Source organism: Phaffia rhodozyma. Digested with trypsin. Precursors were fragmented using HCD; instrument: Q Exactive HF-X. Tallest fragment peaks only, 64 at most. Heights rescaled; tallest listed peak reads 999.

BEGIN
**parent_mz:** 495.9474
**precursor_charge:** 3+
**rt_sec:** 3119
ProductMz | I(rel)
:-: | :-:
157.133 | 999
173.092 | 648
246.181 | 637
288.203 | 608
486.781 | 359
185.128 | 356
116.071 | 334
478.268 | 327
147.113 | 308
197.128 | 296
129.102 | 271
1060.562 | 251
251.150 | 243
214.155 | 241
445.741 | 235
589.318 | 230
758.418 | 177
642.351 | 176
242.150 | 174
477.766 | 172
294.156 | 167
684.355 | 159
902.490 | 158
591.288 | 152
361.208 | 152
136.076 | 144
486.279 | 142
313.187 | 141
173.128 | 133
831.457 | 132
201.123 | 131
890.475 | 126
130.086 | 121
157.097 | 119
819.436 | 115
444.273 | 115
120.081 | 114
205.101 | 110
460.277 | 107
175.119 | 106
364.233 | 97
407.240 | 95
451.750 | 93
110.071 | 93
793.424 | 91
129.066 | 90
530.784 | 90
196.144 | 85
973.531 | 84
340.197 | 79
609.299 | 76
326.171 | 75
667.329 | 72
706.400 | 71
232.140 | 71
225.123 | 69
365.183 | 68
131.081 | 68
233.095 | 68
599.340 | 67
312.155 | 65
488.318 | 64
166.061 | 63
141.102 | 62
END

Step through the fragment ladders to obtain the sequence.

Precursor record: m/z 495.9474 | charge 3+ | neutral mass 1484.820 Da.

Here is the y series, read from the C-terminus and starting from water plus a proton (19.018):
y1 147.113: +128.095 = K
y2 246.181: +99.068 = V
y3 361.208: +115.027 = D
y4 460.277: +99.069 = V
y5 589.318: +129.041 = E
y(n) 831.457: +242.139 = a mass that would fit E + L/I, or K + N
y(n) 902.490: +71.033 = A
y(n) 973.531: +71.041 = A
y(n) 1060.562: +87.031 = S
Delta mass, final y ion to intact peptide (MH+): 425.27 = residues not identified by this step

We read the b series from the N-terminus, starting from a proton (1.007):
b2 185.128: +184.121 = a mass that would fit A + L/I
b3 313.187: +128.059 = Q

Given the precursor mass, the b ion at 313.187 and the y ion at 1060.562 break bonds that are 113.09 apart: L/I

Together the steps give <184.121>QLSAA<242.139>EVDVK, with each open stretch written as its mass. Any L could be I.

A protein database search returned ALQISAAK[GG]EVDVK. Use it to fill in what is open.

Gap 184.121 -> AL (184.121)
Gap 242.139 -> K[GG] (242.138)
Calculated mass 1484.820 Da; observed 1484.820 Da.

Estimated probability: 99%
Annotation: 129.10 [y1-H2O], 130.09 [y1-NH3], 147.11 [y1], 157.13 [a2], 185.13 [b2], 246.18 [y2], 313.19 [b3], 361.21 [y3], 451.75 [y7++], 460.28 [y4], 478.27 [y8-H2O++], 530.78 [y9++], 589.32 [y5], 642.35 [y11-H2O++], 831.46 [y6], 902.49 [y7], 973.53 [y8], 1060.56 [y9]